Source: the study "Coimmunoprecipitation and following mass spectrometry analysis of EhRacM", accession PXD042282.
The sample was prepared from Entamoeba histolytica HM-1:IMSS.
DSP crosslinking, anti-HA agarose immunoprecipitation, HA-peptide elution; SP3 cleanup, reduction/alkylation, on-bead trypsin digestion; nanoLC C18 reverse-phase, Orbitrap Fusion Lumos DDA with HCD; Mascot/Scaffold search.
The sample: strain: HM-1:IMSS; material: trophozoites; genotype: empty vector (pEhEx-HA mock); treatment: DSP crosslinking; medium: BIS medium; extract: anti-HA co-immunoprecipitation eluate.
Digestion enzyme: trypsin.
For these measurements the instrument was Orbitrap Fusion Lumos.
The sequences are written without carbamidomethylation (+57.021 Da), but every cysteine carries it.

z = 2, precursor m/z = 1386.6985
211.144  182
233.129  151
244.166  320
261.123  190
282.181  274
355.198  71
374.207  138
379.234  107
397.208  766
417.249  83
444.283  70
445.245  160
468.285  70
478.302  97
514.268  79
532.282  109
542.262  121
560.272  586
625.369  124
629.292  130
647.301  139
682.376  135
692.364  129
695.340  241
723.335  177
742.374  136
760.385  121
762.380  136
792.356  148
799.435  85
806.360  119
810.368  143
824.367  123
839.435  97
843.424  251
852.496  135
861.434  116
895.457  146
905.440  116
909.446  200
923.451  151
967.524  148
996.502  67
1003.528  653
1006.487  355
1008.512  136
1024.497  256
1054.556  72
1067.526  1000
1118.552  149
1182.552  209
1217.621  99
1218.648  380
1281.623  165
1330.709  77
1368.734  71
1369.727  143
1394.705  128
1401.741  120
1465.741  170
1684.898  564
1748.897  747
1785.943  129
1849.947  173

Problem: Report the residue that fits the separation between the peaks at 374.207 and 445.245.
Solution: The gap equals 71.038 and corresponds to alanine (A), which has a residue mass of 71.037.

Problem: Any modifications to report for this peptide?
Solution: Yes. Mods: oxidation on M21.

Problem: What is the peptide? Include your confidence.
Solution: YPLADYSLTPSVAIVDPMFTM(+15.99)SLPK
Estimated confidence: firm

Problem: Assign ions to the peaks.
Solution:
* 1067.526 = y9
* 397.208 = int PLAD
* 1748.897 = y16
* 1003.528 = y9-CH4SO
* 560.272 = b5
* 1684.898 = y16-CH4SO
* 1006.487 = b9-H2O
* 244.166 = y2
* 282.181 = int PLA
* 1024.497 = b9
* 695.340 = a6
* 1182.552 = y10
* 261.123 = b2
* 211.144 = int PL
* 723.335 = b6
* 1849.947 = y17
* 1465.741 = y13
* 1281.623 = y11
* 445.245 = b4
* 233.129 = a2
* 923.451 = b8
* 1118.552 = y10-CH4SO
* 792.356 = b7-H2O
* 895.457 = a8
* 810.368 = b7
* 647.301 = int PLADYS
* 374.207 = b3
* 692.364 = y6
* 1785.943 = y17-CH4SO
* 1394.705 = y12
* 542.262 = b5-H2O
* 1401.741 = y13-CH4SO
* 905.440 = b8-H2O
* 1217.621 = y11-CH4SO
* 839.435 = y7
* 417.249 = a4
* 1330.709 = y12-CH4SO
* 355.198 = int PSVA
* 468.285 = int PSVAI
* 444.283 = y4
* 996.502 = a9

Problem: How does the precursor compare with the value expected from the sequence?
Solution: The mass error is +0.8 ppm, as the calculated m/z is 1386.6974.

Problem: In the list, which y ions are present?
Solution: y2, y4, y6, y7, y9, y10, y11, y12, y13, y16 and y17.